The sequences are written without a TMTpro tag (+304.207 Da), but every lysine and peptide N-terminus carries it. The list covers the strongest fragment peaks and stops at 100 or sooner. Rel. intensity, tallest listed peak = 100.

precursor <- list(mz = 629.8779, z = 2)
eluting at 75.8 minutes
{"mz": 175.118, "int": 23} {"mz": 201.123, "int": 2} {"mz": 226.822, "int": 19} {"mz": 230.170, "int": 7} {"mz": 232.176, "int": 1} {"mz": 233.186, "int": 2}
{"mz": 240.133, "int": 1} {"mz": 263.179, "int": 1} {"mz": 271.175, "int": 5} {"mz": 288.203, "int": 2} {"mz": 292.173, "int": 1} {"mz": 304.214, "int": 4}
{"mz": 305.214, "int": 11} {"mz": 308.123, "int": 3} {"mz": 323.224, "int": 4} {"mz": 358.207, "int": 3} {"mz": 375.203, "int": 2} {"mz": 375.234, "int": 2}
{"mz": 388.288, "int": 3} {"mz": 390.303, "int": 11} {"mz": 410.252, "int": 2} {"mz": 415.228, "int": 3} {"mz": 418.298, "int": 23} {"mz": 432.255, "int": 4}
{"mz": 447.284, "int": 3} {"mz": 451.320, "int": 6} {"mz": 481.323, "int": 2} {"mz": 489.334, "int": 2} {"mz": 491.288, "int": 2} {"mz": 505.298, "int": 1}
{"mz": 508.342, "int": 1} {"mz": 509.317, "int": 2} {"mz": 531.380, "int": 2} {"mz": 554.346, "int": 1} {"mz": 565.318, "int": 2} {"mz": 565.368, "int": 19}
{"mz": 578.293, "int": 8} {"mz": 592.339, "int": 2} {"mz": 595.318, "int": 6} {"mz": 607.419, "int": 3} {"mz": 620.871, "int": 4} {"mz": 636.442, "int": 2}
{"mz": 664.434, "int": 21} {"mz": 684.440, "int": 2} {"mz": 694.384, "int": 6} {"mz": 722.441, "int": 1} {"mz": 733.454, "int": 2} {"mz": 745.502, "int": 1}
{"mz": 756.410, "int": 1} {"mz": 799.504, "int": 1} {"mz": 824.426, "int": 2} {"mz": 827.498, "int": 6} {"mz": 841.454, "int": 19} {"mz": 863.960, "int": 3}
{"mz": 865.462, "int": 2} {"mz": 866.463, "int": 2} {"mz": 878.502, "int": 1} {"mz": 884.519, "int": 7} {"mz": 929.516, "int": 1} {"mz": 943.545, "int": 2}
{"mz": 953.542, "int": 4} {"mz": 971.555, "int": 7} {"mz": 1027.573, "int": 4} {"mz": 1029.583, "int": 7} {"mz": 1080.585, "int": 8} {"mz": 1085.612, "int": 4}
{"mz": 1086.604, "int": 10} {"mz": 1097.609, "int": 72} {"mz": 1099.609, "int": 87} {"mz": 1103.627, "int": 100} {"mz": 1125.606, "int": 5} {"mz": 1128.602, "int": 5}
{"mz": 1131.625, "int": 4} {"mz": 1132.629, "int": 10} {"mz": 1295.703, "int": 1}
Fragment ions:
ion	m/z
y1+	175.118
y2-NH3+	271.175
y2+	288.203
tag ion	305.214
int(YGS)	308.123
y3-NH3+	358.207
y3+	375.234
a1+	390.303
y4-NH3+	415.228
b1+	418.298
y4+	432.255
b2+	565.368
y5-NH3+	578.293
y5+	595.318
prec-H2O++	620.871
a3+	636.442
b3+	664.434
y6+	694.384
a4+	799.504
y7-NH3+	824.426
b4+	827.498
y7+	841.454
b5+	884.519
b6-H2O+	953.542
b6+	971.555
Rank 1: IFVYGSLR (almost certain, 99%)
Mods: only the fixed ones; Mass error: +0.5 ppm; Matched intensity: 33%; Measured neutral mass: 1257.741 Da

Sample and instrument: Protease: trypsin. The instrument was Orbitrap Fusion Lumos.